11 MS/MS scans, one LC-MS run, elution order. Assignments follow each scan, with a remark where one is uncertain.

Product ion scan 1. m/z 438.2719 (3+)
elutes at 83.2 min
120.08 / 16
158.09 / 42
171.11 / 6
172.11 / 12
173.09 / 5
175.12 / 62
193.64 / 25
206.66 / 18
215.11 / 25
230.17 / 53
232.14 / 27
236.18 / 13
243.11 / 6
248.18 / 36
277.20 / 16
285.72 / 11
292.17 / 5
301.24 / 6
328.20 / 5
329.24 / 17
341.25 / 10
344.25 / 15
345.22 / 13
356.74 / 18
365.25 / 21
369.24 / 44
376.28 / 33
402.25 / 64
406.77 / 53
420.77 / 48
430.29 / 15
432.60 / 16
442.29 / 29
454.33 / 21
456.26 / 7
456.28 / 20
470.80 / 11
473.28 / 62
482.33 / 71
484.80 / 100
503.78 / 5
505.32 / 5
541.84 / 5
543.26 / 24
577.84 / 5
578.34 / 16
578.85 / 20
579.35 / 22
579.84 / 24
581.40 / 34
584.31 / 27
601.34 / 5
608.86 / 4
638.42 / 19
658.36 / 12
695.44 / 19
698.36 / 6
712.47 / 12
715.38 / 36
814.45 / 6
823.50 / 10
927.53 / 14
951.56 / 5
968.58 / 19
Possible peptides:
- (+229.16)-RRAVAQGAPR as its M+2 isotope | 0.85
Modifications: a TMT 6/10/11-plex tag on the N-terminus | Theoretical neutral mass: 1309.7894 Da | Observed mass: 1311.794 Da (M+2 peak) | Stretches of unproven order: R2-V4, A5-Q6, A8-P9
Peak assignments: 158.09 -> y1-NH3, 172.11 -> y3 2+, 175.12 -> y1, 193.64 -> b1 2+, 230.17 -> cleaved tag, 356.74 -> b4 2+, 456.28 -> b6 2+, 484.80 -> b7 2+, 695.44 -> b4-NH3, 712.47 -> b4, 951.56 -> b7-NH3, 968.58 -> b7

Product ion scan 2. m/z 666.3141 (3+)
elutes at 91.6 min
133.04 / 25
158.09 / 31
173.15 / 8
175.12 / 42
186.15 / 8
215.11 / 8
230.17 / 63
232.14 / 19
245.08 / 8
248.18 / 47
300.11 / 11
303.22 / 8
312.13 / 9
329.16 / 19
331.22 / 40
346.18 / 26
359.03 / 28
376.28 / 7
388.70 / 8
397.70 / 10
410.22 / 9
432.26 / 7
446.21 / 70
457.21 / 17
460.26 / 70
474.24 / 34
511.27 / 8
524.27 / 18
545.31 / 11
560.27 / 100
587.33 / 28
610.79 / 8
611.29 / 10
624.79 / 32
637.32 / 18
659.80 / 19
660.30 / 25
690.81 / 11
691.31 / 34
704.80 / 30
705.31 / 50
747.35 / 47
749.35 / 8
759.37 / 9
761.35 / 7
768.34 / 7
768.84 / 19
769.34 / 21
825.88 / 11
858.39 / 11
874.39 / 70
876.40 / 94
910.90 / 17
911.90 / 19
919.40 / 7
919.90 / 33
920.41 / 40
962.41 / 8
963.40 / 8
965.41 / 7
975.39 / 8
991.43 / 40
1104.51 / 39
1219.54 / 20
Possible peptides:
- (+229.16)-TEC(+57.02)RDIDEC(+57.02)LQNGR as its M+2 isotope | 0.99
Modifications: a TMT 6/10/11-plex tag on the N-terminus, carbamidomethylation on C3 and carbamidomethylation on C9 | Theoretical neutral mass: 1993.9149 Da | Observed mass: 1995.920 Da (M+2 peak) | Stretches of unproven order: C3-R4
Peak assignments: 133.04 -> imm. C(cam), 158.09 -> y1-NH3, 175.12 -> y1, 215.11 -> y2-NH3, 230.17 -> cleaved tag, 232.14 -> y2, 245.08 -> internal DE, 303.22 -> a1, 329.16 -> y3-NH3, 331.22 -> b1, 346.18 -> y3, 388.70 -> b4 2+, 432.26 -> a2, 446.21 -> b5 2+, 457.21 -> y4-NH3, 460.26 -> b2, 474.24 -> y4, 560.27 -> b7 2+, 587.33 -> y5, 624.79 -> b8 2+, 704.80 -> b9 2+, 705.31 -> b9 2+ isotope, 747.35 -> y6, 759.37 -> b4-NH3, 761.35 -> b10 2+, 768.34 -> y12 2+, 768.84 -> y12 2+ isotope, 769.34 -> y12 2+ 2nd isotope, 858.39 -> y7-H2O, 874.39 -> b5-NH3, 876.40 -> y7, 991.43 -> y8, 1104.51 -> y9, 1219.54 -> y10

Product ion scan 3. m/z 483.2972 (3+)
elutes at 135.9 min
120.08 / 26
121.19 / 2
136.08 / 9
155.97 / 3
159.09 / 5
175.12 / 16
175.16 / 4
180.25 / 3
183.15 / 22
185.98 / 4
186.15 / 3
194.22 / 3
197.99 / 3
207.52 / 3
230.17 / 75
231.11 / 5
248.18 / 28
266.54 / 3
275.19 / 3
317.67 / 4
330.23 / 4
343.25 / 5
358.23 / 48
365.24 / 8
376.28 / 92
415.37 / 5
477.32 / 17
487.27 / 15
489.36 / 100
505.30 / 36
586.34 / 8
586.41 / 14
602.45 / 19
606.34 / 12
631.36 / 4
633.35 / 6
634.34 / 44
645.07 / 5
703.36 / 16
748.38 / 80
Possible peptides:
- (+229.16)-QFENPIIK(+229.16) as its M+1 isotope | 0.99
Modifications: a TMT 6/10/11-plex tag on the N-terminus and a TMT 6/10/11-plex tag on K8 | Theoretical neutral mass: 1445.8648 Da | Observed mass: 1446.870 Da (M+1 peak) | Stretches of unproven order: none
Peak assignments: 120.08 -> imm. F, 230.17 -> cleaved tag, 330.23 -> a1, 358.23 -> b1, 376.28 -> y1, 489.36 -> y2, 505.30 -> b2, 602.45 -> y3, 606.34 -> a3, 634.34 -> b3, 748.38 -> b4

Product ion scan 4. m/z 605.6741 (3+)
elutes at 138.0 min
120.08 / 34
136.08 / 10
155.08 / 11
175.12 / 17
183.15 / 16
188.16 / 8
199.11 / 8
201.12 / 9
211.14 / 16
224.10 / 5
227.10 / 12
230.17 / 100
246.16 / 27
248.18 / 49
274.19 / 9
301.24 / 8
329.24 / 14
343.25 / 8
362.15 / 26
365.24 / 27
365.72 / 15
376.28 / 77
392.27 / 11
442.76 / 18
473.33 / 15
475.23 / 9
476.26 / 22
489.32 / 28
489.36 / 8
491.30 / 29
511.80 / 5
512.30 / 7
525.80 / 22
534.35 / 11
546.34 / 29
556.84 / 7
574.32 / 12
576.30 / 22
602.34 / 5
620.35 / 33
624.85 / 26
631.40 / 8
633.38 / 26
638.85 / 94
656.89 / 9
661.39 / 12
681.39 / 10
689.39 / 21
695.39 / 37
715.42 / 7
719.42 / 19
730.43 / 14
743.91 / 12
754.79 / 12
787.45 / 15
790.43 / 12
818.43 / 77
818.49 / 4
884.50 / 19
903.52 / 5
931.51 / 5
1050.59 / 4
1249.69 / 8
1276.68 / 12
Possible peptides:
- (+229.16)-VSC(+57.02)LEIPGPSGP(+15.99)K(+229.16) | 0.75
Observed mass: 1814.000 Da
Peak assignments: 230.17 -> cleaved tag, 301.24 -> a1, 329.24 -> b1, 365.72 -> y5 2+, 376.28 -> y1, 442.76 -> y7 2+, 489.32 -> y2, 546.34 -> y3, 576.30 -> b3, 633.38 -> y4, 661.39 -> a4, 689.39 -> b4, 730.43 -> y5, 787.45 -> y6, 790.43 -> a5, 818.43 -> b5, 884.50 -> y7, 903.52 -> a6, 931.51 -> b6

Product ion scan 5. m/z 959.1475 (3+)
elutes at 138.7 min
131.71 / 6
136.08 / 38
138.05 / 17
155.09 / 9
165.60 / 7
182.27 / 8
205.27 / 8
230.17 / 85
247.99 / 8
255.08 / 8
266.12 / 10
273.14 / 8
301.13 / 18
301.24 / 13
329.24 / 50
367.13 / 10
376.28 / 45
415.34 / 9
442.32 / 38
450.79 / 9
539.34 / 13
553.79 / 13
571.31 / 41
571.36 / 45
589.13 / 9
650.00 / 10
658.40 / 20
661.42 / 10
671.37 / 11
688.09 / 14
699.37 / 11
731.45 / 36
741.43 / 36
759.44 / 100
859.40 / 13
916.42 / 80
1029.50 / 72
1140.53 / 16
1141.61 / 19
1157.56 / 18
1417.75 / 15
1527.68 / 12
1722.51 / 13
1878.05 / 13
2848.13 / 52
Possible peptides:
- (+229.16)-VLESTPNNGYLYHQIGC(+57.02)C(+57.02)YK(+229.16) as its M+1 isotope | 0.99
Modifications: a TMT 6/10/11-plex tag on the N-terminus, carbamidomethylation on C17, carbamidomethylation on C18 and a TMT 6/10/11-plex tag on K20 | Theoretical neutral mass: 2873.4246 Da | Observed mass: 2874.421 Da (M+1 peak) | Stretches of unproven order: P6-G9, Y10-L11, Y12-H13
Peak assignments: 136.08 -> imm. Y, 230.17 -> cleaved tag, 266.12 -> internal HQ, 273.14 -> internal YH-CO, 301.13 -> internal YH, 301.24 -> a1, 329.24 -> b1, 376.28 -> y1, 442.32 -> b2, 539.34 -> y2, 571.36 -> b3, 658.40 -> b4, 699.37 -> y3, 731.45 -> a5, 741.43 -> b5-H2O, 759.44 -> b5, 859.40 -> y4, 916.42 -> y5, 1029.50 -> y6, 1140.53 -> y7-NH3, 1141.61 -> b9, 1157.56 -> y7, 1417.75 -> b11

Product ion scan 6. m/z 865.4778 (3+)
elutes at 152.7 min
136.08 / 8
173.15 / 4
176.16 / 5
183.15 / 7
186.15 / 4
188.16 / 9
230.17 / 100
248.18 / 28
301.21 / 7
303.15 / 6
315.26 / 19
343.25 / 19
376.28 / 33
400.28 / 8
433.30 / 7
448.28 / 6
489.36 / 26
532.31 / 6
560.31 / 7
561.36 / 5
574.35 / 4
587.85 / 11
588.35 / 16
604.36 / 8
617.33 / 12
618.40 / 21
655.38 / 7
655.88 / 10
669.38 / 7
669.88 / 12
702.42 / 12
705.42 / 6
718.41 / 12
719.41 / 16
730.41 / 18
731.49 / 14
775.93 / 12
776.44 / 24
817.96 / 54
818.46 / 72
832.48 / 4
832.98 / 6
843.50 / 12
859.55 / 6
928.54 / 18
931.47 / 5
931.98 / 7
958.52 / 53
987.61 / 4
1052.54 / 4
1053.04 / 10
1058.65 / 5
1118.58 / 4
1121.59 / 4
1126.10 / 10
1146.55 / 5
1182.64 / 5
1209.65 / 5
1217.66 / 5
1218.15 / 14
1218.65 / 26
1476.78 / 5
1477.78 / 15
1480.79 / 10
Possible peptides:
- (+229.16)-LGC(+57.02)GLLDYREQAQQIELK(+229.16) as its M+2 isotope | 0.98
Modifications: a TMT 6/10/11-plex tag on the N-terminus, carbamidomethylation on C3 and a TMT 6/10/11-plex tag on K18 | Theoretical neutral mass: 2591.4147 Da | Observed mass: 2593.412 Da (M+2 peak) | Stretches of unproven order: R9-Q11
Peak assignments: 136.08 -> imm. Y, 230.17 -> cleaved tag, 315.26 -> a1, 343.25 -> b1, 376.28 -> y1, 400.28 -> b2, 489.36 -> y2, 532.31 -> a3, 560.31 -> b3, 617.33 -> b4, 618.40 -> y3, 702.42 -> a5, 730.41 -> b5, 731.49 -> y4, 817.96 -> y11 2+, 818.46 -> y11 2+ isotope, 843.50 -> b6, 859.55 -> y5, 931.47 -> b14 2+, 931.98 -> b14 2+ isotope, 958.52 -> b7, 987.61 -> y6, 1052.54 -> b16 2+, 1053.04 -> b16 2+ isotope, 1058.65 -> y7, 1121.59 -> b8

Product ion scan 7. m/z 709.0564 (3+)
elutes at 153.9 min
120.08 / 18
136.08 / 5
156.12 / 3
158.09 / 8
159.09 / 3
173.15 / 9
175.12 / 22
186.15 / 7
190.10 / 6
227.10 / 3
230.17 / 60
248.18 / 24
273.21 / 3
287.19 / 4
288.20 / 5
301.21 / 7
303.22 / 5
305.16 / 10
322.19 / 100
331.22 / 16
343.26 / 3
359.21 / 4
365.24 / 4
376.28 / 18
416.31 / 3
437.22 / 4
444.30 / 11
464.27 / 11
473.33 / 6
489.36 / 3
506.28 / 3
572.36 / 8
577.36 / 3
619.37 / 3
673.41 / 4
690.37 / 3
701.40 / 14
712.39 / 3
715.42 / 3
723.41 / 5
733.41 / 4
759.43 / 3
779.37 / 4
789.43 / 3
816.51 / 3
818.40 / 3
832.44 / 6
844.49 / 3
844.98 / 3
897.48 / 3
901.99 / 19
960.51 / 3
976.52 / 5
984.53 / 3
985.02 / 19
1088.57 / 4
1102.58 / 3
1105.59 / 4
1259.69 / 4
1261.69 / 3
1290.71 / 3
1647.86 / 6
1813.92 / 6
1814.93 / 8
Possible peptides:
- (+229.16)-TIQEMQQK(+229.16)LEDFR as its M+1 isotope | 0.99
Modifications: a TMT 6/10/11-plex tag on the N-terminus and a TMT 6/10/11-plex tag on K8 | Theoretical neutral mass: 2123.1451 Da | Observed mass: 2124.147 Da (M+1 peak) | Stretches of unproven order: L9-E10
Peak assignments: 120.08 -> imm. F, 158.09 -> y1-NH3, 175.12 -> y1, 230.17 -> cleaved tag, 303.22 -> a1, 305.16 -> y2-NH3, 322.19 -> y2, 331.22 -> b1, 416.31 -> a2, 437.22 -> y3, 444.30 -> b2, 572.36 -> b3, 673.41 -> a4, 701.40 -> b4, 712.39 -> y9 2+, 715.42 -> internal K(+229.16)LED, 723.41 -> b8 2+, 832.44 -> b5, 897.48 -> y12 2+, 901.99 -> b11 2+, 960.51 -> b6, 1088.57 -> b7

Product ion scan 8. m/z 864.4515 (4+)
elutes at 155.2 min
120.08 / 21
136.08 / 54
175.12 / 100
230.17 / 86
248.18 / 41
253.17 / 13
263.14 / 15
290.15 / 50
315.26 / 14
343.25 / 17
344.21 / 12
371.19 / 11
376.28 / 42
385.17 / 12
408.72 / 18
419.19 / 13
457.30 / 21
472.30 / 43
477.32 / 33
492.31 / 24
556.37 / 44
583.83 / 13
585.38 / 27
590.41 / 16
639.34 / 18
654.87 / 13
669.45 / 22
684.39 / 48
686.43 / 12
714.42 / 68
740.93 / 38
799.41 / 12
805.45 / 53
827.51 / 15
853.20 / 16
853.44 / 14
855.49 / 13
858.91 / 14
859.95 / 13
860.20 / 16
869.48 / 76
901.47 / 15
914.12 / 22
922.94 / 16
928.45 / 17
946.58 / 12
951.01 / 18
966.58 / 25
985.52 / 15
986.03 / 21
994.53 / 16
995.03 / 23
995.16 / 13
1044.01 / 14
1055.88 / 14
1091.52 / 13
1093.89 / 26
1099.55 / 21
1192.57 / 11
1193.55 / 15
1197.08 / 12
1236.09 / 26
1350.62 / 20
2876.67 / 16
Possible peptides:
- (+229.16)-LELELRPTGEIEQYSVSATYELQREDR as its M+1 isotope | 0.99
Modifications: a TMT 6/10/11-plex tag on the N-terminus | Theoretical neutral mass: 3452.7626 Da | Observed mass: 3453.777 Da (M+1 peak) | Stretches of unproven order: P7-E10, V16-E21, L22-R24
Peak assignments: 136.08 -> imm. Y, 175.12 -> y1, 230.17 -> cleaved tag, 290.15 -> y2, 315.26 -> a1, 343.25 -> b1, 371.19 -> internal IEQ, 385.17 -> internal PTGE, 408.72 -> y6 2+, 419.19 -> y3, 472.30 -> b2, 492.31 -> b6 2+, 585.38 -> b3, 684.39 -> b10 2+, 686.43 -> a4, 714.42 -> b4, 740.93 -> b11 2+, 799.41 -> y6-NH3, 805.45 -> b12 2+, 827.51 -> b5, 858.91 -> y14 2+, 859.95 -> precursor-NH3 4+, 860.20 -> precursor-NH3 4+ isotope, 869.48 -> b13 2+, 914.12 -> y23 3+, 922.94 -> y15 2+, 928.45 -> y7-NH3, 951.01 -> b14 2+, 966.58 -> b6-NH3, 985.52 -> b15-H2O 2+, 986.03 -> b15-NH3 2+, 994.53 -> b15 2+, 995.03 -> b15 2+ isotope, 1044.01 -> y17 2+, 1091.52 -> y8-NH3, 1093.89 -> b26 3+, 1236.09 -> y21 2+, 1350.62 -> y11-NH3

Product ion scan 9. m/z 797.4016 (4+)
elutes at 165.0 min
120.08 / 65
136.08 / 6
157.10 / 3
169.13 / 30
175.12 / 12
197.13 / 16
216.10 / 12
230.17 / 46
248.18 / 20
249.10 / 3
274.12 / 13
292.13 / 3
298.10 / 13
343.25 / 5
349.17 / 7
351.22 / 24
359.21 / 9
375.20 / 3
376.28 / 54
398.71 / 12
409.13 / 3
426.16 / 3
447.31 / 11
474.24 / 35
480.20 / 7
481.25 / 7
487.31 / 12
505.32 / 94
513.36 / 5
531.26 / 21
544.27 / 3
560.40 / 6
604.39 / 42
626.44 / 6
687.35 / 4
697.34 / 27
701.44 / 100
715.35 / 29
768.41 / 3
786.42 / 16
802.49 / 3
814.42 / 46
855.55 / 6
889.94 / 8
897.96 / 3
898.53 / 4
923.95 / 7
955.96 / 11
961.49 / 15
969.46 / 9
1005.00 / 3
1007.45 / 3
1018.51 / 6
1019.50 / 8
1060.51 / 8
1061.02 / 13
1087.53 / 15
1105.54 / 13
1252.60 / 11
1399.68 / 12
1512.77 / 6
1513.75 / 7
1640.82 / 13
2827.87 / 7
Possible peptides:
- (+229.16)-EDGPSVFGSFFLQHC(+57.02)VTMNTPVEK(+229.16) as its M+2 isotope | 0.95
Modifications: a TMT 6/10/11-plex tag on the N-terminus, carbamidomethylation on C15 and a TMT 6/10/11-plex tag on K24 | Theoretical neutral mass: 3183.5775 Da | Observed mass: 3185.577 Da (M+2 peak) | Stretches of unproven order: P4-S5, H14-C15, V16-N19
Peak assignments: 120.08 -> imm. F, 169.13 -> internal PV-CO, 197.13 -> internal PV, 216.10 -> internal NT, 230.17 -> cleaved tag, 274.12 -> internal FGS-H2O, 292.13 -> internal FGS, 298.10 -> internal HC(+57.02), 351.22 -> y4 2+, 359.21 -> b1, 376.28 -> y1, 426.16 -> internal QHC(+57.02), 474.24 -> b2, 487.31 -> y2-H2O, 505.32 -> y2, 531.26 -> b3, 604.39 -> y3, 687.35 -> a5, 697.34 -> b5-H2O, 701.44 -> y4, 715.35 -> b5, 786.42 -> a6, 802.49 -> y5, 814.42 -> b6, 898.53 -> y6-H2O, 961.49 -> b7, 969.46 -> b15 2+, 1018.51 -> b8, 1060.51 -> b17-H2O 2+, 1061.02 -> b17-H2O 2+ isotope, 1087.53 -> b9-H2O, 1105.54 -> b9, 1252.60 -> b10, 1399.68 -> b11, 1512.77 -> b12, 1640.82 -> b13

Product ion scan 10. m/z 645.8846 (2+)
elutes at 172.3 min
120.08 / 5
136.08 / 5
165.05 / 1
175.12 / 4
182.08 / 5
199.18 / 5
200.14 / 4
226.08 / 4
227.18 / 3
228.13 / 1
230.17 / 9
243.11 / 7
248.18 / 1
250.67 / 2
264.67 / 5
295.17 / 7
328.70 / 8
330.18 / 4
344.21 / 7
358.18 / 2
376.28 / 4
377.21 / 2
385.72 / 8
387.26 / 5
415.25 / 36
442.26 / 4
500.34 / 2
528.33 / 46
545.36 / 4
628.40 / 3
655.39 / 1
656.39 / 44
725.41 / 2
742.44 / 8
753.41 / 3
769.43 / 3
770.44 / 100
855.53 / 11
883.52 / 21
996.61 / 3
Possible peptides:
- (+229.16)-NALQNIILY | 0.99
Modifications: a TMT 6/10/11-plex tag on the N-terminus | Theoretical neutral mass: 1289.7546 Da | Observed mass: 1289.755 Da | Termini: one end was not made by the enzyme | Stretches of unproven order: none
Peak assignments: 136.08 -> imm. Y, 182.08 -> y1, 199.18 -> internal II-CO, 200.14 -> internal NI-CO, 227.18 -> internal II, 228.13 -> internal NI, 230.17 -> cleaved tag, 243.11 -> internal QN, 295.17 -> y2, 344.21 -> b1, 387.26 -> a2, 415.25 -> b2, 500.34 -> a3, 528.33 -> b3, 628.40 -> a4, 656.39 -> b4, 742.44 -> a5, 753.41 -> b5-NH3, 770.44 -> b5, 855.53 -> a6, 883.52 -> b6, 996.61 -> b7

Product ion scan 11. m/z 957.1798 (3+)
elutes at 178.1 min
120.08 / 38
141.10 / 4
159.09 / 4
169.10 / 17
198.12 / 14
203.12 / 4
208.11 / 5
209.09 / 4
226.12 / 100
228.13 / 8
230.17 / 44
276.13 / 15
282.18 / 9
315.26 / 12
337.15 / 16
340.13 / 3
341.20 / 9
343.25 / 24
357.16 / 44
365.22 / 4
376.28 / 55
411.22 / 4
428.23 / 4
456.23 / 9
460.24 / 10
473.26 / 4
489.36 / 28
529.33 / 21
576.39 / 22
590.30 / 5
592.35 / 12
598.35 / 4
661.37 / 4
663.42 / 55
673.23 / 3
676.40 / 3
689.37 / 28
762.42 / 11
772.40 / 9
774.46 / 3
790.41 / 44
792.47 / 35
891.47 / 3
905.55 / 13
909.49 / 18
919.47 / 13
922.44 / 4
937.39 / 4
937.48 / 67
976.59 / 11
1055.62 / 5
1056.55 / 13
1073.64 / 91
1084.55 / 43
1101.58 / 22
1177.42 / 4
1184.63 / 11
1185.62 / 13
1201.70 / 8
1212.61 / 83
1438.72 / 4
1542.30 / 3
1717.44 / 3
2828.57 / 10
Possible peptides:
- (+229.16)-LWC(+57.02)TFFQPQMVQPALESSLK(+229.16) as its M+1 isotope | 0.98
Modifications: a TMT 6/10/11-plex tag on the N-terminus, carbamidomethylation on C3 and a TMT 6/10/11-plex tag on K20 | Theoretical neutral mass: 2867.5120 Da | Observed mass: 2868.518 Da (M+1 peak) | Stretches of unproven order: P8-V11
Peak assignments: 120.08 -> imm. F, 141.10 -> internal PA-CO, 159.09 -> imm. W, 169.10 -> internal PA, 198.12 -> internal QP-CO, 226.12 -> internal QP, 228.13 -> internal VQ, 230.17 -> cleaved tag, 276.13 -> internal FQ, 282.18 -> internal PAL, 315.26 -> a1, 343.25 -> b1, 357.16 -> internal PQM, 376.28 -> y1, 411.22 -> internal PALE, 456.23 -> internal PQMV, 489.36 -> y2, 529.33 -> b2, 576.39 -> y3, 592.35 -> y9-H2O 2+, 661.37 -> a3, 663.42 -> y4, 689.37 -> b3, 762.42 -> a4, 772.40 -> b4-H2O, 774.46 -> y5-H2O, 790.41 -> b4, 792.47 -> y5, 905.55 -> y6, 909.49 -> a5, 919.47 -> b5-H2O, 937.48 -> b5, 976.59 -> y7, 1055.62 -> y8-H2O, 1056.55 -> a6, 1073.64 -> y8, 1084.55 -> b6, 1201.70 -> y9, 1212.61 -> b7

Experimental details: Species sampled: Homo sapiens. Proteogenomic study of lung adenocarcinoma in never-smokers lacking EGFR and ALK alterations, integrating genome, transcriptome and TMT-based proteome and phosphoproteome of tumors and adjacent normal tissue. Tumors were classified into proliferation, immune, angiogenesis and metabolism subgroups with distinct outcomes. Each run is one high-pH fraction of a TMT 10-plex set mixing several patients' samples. Digestion of the proteins employed trypsin. Instrument: Q Exactive; fragmentation: HCD.